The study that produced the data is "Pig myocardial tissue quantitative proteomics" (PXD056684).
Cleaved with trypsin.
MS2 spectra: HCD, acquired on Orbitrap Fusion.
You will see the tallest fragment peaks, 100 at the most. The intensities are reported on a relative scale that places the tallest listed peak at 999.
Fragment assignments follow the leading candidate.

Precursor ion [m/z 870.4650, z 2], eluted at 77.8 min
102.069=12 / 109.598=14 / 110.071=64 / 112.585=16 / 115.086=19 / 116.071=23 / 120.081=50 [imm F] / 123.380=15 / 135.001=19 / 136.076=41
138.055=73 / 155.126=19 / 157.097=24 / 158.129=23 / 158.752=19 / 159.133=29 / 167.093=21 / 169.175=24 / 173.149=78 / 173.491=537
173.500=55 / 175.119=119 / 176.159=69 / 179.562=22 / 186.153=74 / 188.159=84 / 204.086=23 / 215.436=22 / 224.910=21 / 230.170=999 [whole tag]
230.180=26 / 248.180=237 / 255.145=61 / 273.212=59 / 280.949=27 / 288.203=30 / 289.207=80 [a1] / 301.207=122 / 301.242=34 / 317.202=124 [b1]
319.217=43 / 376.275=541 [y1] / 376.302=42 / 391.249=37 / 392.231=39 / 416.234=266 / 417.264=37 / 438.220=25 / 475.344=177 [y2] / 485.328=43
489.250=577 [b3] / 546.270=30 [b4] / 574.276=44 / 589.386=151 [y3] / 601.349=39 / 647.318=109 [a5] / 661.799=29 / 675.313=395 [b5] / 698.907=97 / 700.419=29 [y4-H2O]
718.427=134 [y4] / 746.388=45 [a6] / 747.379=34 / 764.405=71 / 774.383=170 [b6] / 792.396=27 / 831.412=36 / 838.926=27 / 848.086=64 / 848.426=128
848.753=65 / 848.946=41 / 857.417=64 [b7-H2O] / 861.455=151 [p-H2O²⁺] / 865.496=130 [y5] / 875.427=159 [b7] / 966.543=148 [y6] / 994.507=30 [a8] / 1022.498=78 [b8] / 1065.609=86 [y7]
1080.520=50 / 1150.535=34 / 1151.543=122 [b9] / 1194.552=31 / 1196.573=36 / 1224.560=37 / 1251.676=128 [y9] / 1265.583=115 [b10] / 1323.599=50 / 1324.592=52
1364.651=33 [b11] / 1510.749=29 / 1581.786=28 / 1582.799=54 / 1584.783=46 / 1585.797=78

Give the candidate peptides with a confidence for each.
(tmt)-SGN(deam)GEVTFENVK(tmt)
Confidence: high, 98%

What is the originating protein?
Solute carrier family 25 member 12 (SLC25A12, A0A8D1PGY1), residues 143 to 154.

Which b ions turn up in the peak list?
b1, b3, b4, b5, b6, b7, b8, b9, b10 and b11.